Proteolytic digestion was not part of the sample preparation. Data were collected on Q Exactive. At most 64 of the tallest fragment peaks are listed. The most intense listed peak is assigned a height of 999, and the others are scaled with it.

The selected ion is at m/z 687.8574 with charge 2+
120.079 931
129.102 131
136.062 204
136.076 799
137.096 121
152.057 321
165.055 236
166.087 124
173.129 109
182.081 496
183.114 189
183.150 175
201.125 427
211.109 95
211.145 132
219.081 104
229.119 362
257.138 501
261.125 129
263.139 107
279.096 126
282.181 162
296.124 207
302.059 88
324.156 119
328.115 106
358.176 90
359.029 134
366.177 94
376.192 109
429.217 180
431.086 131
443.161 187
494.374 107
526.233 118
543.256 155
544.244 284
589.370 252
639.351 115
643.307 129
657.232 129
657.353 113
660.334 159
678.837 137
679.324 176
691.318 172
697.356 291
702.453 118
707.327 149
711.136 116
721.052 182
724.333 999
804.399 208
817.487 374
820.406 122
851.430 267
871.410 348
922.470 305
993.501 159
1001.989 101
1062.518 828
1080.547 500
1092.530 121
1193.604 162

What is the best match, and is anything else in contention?
  LPYPPEPGAASLY: 99%

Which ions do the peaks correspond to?
182.081 → y1
211.145 → b2
697.356 → b6
851.430 → b8
922.470 → b9
993.501 → b10
1080.547 → b11
1193.604 → b12
660.334 → y7-H2O
1062.518 → b11-H2O
183.150 → a2
678.837 → prec-H2O++
324.156 → internal-PPE
358.176 → internal-PYP
136.076 → Y immonium

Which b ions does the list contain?
b2, b6, b8, b9, b10, b11 and b12.